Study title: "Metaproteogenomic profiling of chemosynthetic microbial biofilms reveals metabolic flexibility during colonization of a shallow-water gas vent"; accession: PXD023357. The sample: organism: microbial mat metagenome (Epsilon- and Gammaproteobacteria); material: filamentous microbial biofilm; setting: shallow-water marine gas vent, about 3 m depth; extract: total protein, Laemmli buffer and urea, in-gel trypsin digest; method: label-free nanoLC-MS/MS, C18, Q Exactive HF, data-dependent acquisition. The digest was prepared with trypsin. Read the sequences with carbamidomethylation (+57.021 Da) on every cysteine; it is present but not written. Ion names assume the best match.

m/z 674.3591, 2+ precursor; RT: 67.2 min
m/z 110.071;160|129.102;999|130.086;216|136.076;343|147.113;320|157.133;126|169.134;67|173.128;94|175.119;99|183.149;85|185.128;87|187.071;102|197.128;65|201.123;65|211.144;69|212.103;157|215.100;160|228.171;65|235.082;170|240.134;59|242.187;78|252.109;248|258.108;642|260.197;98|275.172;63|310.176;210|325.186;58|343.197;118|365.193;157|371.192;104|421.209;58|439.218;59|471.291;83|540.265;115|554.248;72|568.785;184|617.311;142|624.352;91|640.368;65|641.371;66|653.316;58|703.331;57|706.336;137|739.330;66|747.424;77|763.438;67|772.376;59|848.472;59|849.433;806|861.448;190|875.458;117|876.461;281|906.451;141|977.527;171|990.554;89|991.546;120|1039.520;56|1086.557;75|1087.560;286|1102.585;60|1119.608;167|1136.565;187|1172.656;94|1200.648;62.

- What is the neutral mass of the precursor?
  1346.704 Da = 2 × (m/z − 1.00728).

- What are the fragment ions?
  y1 at 147.113, y2 at 310.176, y3 at 439.218, y4 at 554.248, y5 at 653.316, y7 at 849.433, y8 at 977.527, b2 at 187.071, b3 at 258.108, b4 at 371.192, y1-18 at 129.102, y1-17 at 130.086, y3-18 at 421.209, a4 at 343.197, int. PVVDE at 540.265, int. PVVDEY at 703.331, imm Y at 136.076

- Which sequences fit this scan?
  ADALKPVVDEYK
Confidence in the match: firm, 99%

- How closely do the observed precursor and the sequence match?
  The m/z calculates to 674.3614, so the error is -3.4 ppm.

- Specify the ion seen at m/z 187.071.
  What appears at m/z 187.071 is b2, namely the first 2 residues (AD), charge 1+.

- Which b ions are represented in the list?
  b2, b3 and b4.

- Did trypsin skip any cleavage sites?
  Missed sites: 0.